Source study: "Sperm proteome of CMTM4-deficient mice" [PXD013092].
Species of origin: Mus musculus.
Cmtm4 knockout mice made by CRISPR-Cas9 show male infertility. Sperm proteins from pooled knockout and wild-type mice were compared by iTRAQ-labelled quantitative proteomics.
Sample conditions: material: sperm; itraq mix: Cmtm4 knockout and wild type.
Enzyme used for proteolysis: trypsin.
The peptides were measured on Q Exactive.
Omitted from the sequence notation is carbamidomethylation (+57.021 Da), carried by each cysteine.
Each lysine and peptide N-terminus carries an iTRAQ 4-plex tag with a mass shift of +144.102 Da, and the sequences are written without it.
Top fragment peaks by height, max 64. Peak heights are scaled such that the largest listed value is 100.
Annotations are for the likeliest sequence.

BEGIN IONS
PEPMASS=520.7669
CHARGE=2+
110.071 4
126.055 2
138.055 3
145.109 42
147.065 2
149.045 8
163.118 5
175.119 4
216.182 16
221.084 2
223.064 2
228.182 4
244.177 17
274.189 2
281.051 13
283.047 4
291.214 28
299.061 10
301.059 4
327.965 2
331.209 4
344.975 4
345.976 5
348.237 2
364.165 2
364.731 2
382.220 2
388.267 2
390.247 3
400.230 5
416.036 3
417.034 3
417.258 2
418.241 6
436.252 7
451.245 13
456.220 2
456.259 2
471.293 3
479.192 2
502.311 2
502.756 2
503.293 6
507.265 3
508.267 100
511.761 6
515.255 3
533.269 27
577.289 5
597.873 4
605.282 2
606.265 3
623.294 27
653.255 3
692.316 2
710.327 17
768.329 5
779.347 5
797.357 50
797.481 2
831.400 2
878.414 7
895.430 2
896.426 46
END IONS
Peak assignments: 291.214 = y1; 451.245 = y2; 508.267 = y3; 623.294 = y4; 710.327 = y5; 797.357 = y6; 244.177 = b1; 331.209 = b2; 418.241 = b3; 533.269 = b4; 274.189 = y1-17; 605.282 = y4-18; 606.265 = y4-17; 692.316 = y5-18; 779.347 = y6-18; 400.230 = b3-18; 515.255 = b4-18; 216.182 = a1; 390.247 = a3; 511.761 = precursor-18(2+); 145.109 = whole tag
Candidate sequences:
- VSSN[+0.9840]GCK - 99%
Modifications: deamidation on N4; Theoretical neutral mass: 1039.5212 Da; Mass error: -1.9 ppm; Explained intensity: 66%; Bonds covered: 6 of 6; Source protein: Cytochrome P450 4A12A (Cyp4a12a, Q91WL5); Protein positions: 243-249; Taxon: Mus musculus; Precursor neutral mass: 1039.519 Da; Order not fixed by the main ion series: none